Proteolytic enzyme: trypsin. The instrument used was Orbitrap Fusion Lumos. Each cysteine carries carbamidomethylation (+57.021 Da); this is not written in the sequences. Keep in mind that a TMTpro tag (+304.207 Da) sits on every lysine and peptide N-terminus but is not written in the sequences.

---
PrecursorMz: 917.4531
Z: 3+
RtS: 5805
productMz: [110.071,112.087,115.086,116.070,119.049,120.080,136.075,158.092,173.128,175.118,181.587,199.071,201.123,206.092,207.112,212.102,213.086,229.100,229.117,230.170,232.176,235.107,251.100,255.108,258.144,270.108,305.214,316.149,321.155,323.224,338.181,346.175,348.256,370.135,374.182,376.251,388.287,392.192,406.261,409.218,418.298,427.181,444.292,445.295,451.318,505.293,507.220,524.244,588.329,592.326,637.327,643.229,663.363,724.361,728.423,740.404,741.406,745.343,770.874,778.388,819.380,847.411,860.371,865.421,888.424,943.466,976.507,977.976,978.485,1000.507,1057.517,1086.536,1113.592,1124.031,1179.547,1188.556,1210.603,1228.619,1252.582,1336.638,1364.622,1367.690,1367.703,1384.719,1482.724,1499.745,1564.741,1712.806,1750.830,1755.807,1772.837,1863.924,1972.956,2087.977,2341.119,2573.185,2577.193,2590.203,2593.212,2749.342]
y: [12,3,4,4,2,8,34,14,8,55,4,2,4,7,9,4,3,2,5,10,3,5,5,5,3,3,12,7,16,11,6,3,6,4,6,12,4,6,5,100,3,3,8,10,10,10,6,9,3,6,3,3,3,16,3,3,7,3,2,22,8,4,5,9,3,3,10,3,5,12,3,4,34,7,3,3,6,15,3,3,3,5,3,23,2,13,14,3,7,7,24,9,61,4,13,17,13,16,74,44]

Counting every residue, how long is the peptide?
22 residues in total.

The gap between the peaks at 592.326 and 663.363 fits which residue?
The spacing of 71.037 matches alanine (A), whose residue mass is 71.037.

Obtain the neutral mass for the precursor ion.
The expression (m/z − 1.00728) × 3 evaluates to 2749.337 Da.

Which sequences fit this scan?
AESADSLGSEDRDLLYSIDAYR - confident

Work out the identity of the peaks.
112.087 R-NH3 immonium
136.075 Y immonium
158.092 y1-NH3+
173.128 int(SL-CO)
175.118 y1+
201.123 int(SL)
207.112 int(AY-CO)
229.117 int(DL)
235.107 int(AY)
251.100 int(YS)
258.144 int(SLG)
305.214 intact tag
316.149 int(DSL)
321.155 y2-NH3+
338.181 y2+
348.256 a1+
376.251 b1+
392.192 y3-NH3+
409.218 y3+
505.293 b2+
507.220 y4-NH3+
524.244 y4+
592.326 b3+
637.327 y5+
663.363 b4+
724.361 y6+
778.388 b5+
819.380 b13++
847.411 b6-H2O+
865.421 b6+
943.466 y16++
977.976 y17-H2O++
978.485 y17-H2O++ isotope
1000.507 y8+
1057.517 b17++
1113.592 y9+
1179.547 y21-NH3++
1210.603 y10-H2O+
1228.619 y10+
1367.690 y11-NH3+
1384.719 y11+
1482.724 y12-NH3+
1499.745 y12+
1750.830 b14+
1755.807 y15-NH3+
1772.837 y15+
1863.924 b15+
1972.956 y17+
2087.977 y18+

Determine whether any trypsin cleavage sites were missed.
Cleavage was missed after R12, for a total of 1.

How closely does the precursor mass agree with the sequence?
The calculated m/z comes out at 917.4529, for an error of +0.3 ppm.

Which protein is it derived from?
Anillin (Anln, Q8K298), residues 651 to 672.

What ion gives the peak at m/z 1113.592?
The identity of the m/z 1113.592 peak is y9+: the last 9 residues (LLYSIDAYR), charge 1+.